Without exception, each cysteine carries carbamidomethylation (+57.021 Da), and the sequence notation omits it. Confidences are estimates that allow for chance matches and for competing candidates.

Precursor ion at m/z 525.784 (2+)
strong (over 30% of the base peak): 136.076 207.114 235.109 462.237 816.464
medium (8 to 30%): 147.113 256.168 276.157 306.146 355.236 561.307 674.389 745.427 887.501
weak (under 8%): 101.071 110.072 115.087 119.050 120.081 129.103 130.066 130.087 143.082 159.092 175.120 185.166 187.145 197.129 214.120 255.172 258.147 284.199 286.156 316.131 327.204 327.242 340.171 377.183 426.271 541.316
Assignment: YAAALVWEK (0.99)
Mods: none | Calculated mass: 1049.5546 Da | Matched intensity: 91% | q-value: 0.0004 | From protein: Complement component C6 (C6, A0A6J2DYP0) | Residues: 469-477 | Organism: Zalophus californianus | Measured neutral mass: 1049.553 Da | Order taken from the database: none
Peaks accounted for: {"147.113": "y1", "276.157": "y2", "462.237": "y3", "561.307": "y4", "674.389": "y5", "745.427": "y6", "816.464": "y7", "887.501": "y8", "235.109": "b2", "306.146": "b3", "377.183": "b4", "129.103": "y1-H2O", "130.087": "y1-NH3", "258.147": "y2-H2O", "207.114": "a2", "115.087": "int(AA-CO)", "143.082": "int(AA)", "214.120": "int(AAA)", "256.168": "int(AAL)", "284.199": "int(ALV)", "286.156": "int(VW)", "316.131": "int(WE)", "327.204": "int(AAAL)", "355.236": "int(AALV)", "136.076": "Y immonium", "159.092": "W immonium"}

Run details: The origin of the sample is Zalophus californianus. Re-analysis of undepleted plasma from California sea lions with or without chronic domoic acid toxicosis, to find candidate protein markers of the disease. 31 plasma samples (14 with toxicosis, 17 without) were analysed in randomized order by label-free shotgun proteomics, with a pooled sample as technical replicate. Experimental condition: material: plasma, undepleted. For digestion, trypsin was used. The instrument used was Orbitrap Fusion Lumos.